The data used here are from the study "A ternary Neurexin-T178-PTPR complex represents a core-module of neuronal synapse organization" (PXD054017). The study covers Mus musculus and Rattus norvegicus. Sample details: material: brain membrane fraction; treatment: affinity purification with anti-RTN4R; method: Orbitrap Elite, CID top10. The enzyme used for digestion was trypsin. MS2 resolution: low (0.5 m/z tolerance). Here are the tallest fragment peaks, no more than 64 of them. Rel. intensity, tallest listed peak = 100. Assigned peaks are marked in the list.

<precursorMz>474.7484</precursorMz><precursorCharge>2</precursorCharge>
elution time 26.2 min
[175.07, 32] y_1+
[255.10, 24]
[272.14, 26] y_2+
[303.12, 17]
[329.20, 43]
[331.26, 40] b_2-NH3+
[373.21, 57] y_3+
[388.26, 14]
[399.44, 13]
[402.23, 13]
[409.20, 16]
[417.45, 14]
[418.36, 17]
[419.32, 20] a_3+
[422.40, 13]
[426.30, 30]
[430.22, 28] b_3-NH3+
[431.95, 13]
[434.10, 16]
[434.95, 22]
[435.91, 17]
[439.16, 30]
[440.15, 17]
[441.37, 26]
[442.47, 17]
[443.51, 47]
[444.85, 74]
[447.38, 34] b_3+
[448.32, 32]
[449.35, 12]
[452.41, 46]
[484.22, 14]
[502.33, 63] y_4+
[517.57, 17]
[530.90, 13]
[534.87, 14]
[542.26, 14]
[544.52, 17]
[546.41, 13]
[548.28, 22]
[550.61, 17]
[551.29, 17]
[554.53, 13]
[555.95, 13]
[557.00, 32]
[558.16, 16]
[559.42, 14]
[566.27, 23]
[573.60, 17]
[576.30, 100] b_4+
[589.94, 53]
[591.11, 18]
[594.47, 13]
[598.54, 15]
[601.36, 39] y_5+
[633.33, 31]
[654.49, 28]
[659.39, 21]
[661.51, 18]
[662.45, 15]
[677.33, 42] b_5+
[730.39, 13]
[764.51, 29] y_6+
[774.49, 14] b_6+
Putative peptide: (+27.99)-RYVETPR
Est. probability: 90%
Formula: C41H65N13O13
Theoretical neutral mass: 947.4825 Da
Precursor error: -0.2 ppm
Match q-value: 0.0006
Measured neutral mass: 947.482 Da
Order not shown by the fragments: none